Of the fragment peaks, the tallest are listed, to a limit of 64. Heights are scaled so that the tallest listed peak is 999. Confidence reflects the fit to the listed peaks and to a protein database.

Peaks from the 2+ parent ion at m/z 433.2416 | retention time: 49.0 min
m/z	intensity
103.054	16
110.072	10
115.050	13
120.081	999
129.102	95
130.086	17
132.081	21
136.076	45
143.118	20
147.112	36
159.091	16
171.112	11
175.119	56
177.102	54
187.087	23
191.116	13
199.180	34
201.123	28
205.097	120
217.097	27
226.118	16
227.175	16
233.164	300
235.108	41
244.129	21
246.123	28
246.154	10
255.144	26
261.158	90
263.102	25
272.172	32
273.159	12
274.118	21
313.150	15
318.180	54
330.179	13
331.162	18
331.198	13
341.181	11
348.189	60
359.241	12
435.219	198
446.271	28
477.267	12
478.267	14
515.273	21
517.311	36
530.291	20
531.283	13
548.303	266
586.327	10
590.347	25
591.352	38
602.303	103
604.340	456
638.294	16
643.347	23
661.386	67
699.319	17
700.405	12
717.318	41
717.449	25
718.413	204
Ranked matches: {"FGILSSNK": 0.99}
Precursor error: -2.2 ppm | Explained intensity: 60% | Bond coverage: 7 of 7 | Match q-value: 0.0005 | Stretches of unproven order: none
Fragment annotation:
- immonium F, 120.08
- y1-H2O+, 129.10
- y1-NH3+, 130.09
- GI-CO internal, 143.12
- y1+, 147.11
- GI internal, 171.11
- a2+, 177.10
- b2-H2O+, 187.09
- IL-CO internal, 199.18
- LS internal, 201.12
- b2+, 205.10
- IL internal, 227.18
- y2-NH3+, 244.13
- y2+, 261.16
- b3+, 318.18
- y3-H2O+, 330.18
- y3-NH3+, 331.16
- y6++, 331.20
- y3+, 348.19
- y4+, 435.22
- y5-H2O+, 530.29
- y5+, 548.30
- y6+, 661.39
- y7-H2O+, 700.41
- y7+, 718.41
Probably mixed in: FISASLAR, 2+, precursor 432.75. Ions: y1+ 175.12, y2+ 246.15, y3+ 359.24, y4+ 446.27, y5+ 517.31, y6+ 604.34

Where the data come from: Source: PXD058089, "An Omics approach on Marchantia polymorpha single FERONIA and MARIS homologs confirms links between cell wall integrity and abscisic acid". This one is from Marchantia polymorpha. The digest was prepared with trypsin. Spectra were recorded on Q Exactive Plus using HCD fragmentation.